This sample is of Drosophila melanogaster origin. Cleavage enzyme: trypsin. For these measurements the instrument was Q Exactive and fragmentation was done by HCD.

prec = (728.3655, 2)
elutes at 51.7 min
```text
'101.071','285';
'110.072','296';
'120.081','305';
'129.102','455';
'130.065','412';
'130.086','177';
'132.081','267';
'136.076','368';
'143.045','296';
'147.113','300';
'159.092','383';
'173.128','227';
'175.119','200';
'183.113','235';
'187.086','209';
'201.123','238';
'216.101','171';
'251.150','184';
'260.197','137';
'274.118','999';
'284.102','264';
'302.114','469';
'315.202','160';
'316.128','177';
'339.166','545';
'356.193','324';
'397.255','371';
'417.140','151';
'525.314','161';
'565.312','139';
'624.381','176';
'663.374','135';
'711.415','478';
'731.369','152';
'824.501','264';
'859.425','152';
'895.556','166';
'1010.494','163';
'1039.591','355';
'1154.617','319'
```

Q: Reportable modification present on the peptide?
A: No, nothing to report.

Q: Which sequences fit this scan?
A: DWDGSALSVQHLK, 99%

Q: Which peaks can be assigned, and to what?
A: a_2 at 274.118 | y_6 at 711.415 | b_2 at 302.114 | y_1-H2O at 129.102 | imm. W at 159.092 | y_3 at 397.255 | y_10 at 1039.591 | y_11 at 1154.617 | y_1 at 147.113 | imm. H at 110.072 | imm. Q at 101.071 | b_2-H2O at 284.102 | y_7 at 824.501 | int LS at 201.123 | int LS-H2O at 183.113 | int LS-CO at 173.128 | int HL at 251.150 | y_1-NH3 at 130.086 | y_5 at 624.381 | y_4 at 525.314 | b_3 at 417.140 | y_2 at 260.197

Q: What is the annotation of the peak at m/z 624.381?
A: m/z 624.381 = y_5; the last 5 residues (VQHLK), charge 1+.

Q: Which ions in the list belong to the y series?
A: y1, y2, y3, y4, y5, y6, y7, y10 and y11.